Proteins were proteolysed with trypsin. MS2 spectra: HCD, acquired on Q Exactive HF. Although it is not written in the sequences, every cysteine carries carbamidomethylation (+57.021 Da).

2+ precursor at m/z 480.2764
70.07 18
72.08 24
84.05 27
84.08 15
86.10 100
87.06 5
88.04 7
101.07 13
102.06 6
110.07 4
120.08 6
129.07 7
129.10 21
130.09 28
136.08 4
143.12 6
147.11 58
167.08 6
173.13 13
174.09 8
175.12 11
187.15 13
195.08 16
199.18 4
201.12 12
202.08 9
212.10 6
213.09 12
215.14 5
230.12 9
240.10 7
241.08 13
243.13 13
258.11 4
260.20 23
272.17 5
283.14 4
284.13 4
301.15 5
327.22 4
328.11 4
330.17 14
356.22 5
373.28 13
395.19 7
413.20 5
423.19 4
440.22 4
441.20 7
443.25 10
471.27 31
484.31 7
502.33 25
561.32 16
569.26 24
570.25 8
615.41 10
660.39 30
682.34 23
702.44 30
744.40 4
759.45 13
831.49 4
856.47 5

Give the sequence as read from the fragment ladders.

The precursor m/z of 480.2764 at charge 2+ translates to a neutral mass of 958.538 Da.

y-ion ladder, read starting at the C-terminus, from H2O plus a proton (19.018):
y1 147.11: +128.09 = K
y2 260.20: +113.09 = L/I
y3 373.28: +113.08 = L/I
y4 502.33: +129.05 = E
y5 615.41: +113.08 = L/I
y6 702.44: +87.03 = S
y7 831.49: +129.05 = E
MH+ minus the last y ion: 128.06 = Q

The match is the peptide QESLELIK. Its calculated mass is 958.534 Da. The masses do not tell L from I, so that choice is not read from the ladders.

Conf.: very strong
Annotated peaks: 86.10 (imm(L/I)) | 147.11 (y1+) | 471.27 (prec-H2O++) | 702.44 (y6+) | 130.09 (y1-NH3+) | 84.05 (imm(E-H2O)) | 502.33 (y4+) | 569.26 (b5-H2O+) | 682.34 (b6-H2O+) | 260.20 (y2+) | 129.10 (y1-H2O+) | 84.08 (imm(K-NH3)) | 330.17 (int(ESL)) | 173.13 (int(SL-CO)) | 241.08 (b2-NH3+) | 373.28 (y3+) | 243.13 (int(LE)) | 101.07 (a1+) | 201.12 (int(SL)) | 443.25 (int(SLEL)) | 615.41 (y5+) | 230.12 (a2+) | 240.10 (b2-H2O+) | 441.20 (b4-NH3+) | 484.31 (y4-H2O+) | 102.06 (imm(E)) | 215.14 (int(LE-CO)) | 356.22 (int(LEL)) | 831.49 (y7+) | 328.11 (b3-NH3+) | 258.11 (b2+) | 440.22 (b4-H2O+)